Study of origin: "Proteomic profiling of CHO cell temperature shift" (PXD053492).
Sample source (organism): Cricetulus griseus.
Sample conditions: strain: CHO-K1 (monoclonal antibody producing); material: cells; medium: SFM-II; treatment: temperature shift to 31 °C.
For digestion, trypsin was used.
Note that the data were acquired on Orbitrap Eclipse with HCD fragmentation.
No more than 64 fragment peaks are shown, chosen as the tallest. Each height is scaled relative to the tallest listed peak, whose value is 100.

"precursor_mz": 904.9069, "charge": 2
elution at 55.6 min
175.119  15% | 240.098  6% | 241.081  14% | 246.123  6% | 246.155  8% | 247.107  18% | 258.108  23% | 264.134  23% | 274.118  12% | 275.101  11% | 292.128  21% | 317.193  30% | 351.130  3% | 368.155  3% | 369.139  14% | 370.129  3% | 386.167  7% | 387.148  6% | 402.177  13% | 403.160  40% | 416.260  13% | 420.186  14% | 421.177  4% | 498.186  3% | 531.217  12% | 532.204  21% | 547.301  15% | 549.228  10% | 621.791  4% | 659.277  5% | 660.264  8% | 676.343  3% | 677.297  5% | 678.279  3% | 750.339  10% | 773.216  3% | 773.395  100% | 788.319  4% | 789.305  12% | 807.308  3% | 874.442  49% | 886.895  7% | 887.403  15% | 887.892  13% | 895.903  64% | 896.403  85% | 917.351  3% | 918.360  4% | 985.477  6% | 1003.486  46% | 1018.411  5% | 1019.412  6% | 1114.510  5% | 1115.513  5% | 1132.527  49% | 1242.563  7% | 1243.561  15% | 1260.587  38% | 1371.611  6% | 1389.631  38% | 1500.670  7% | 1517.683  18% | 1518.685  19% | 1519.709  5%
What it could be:
1. QYQEQEETPEMVAAR - confident, 99%
Elemental formula: C75H117N21O29S
Monoisotopic mass: 1807.8047 Da
Error: -3.0 ppm
Intensity explained: 89%
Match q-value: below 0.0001
Neutral mass: 1807.799 Da
Peak labels: 175.119 -> y1, 246.155 -> y2, 317.193 -> y3, 416.260 -> y4, 547.301 -> y5, 676.343 -> y6, 773.395 -> y7, 874.442 -> y8, 1003.486 -> y9, 1132.527 -> y10, 1260.587 -> y11, 1389.631 -> y12, 1517.683 -> y13, 292.128 -> b2, 420.186 -> b3, 549.228 -> b4, 985.477 -> y9-H2O, 1114.510 -> y10-H2O, 1243.561 -> y11-NH3, 621.791 -> y11-H2O++, 1371.611 -> y12-H2O, 1500.670 -> y13-NH3, 750.339 -> y13-H2O++, 274.118 -> b2-H2O, 275.101 -> b2-NH3, 402.177 -> b3-H2O, 403.160 -> b3-NH3, 531.217 -> b4-H2O, 532.204 -> b4-NH3, 659.277 -> b5-H2O, 660.264 -> b5-NH3, 788.319 -> b6-H2O, 789.305 -> b6-NH3, 1018.411 -> b8-H2O, 264.134 -> a2, 895.903 -> precursor-H2O++, 240.098 -> internal QE-H2O, 258.108 -> internal QE, 368.155 -> internal QEQ-H2O, 369.139 -> internal EQE-H2O, 386.167 -> internal QEQ, 387.148 -> internal EQE, 896.403 -> precursor-H2O++ isotope, 1019.412 -> b8-H2O isotope, 1115.513 -> y10-H2O isotope, 1518.685 -> y13 isotope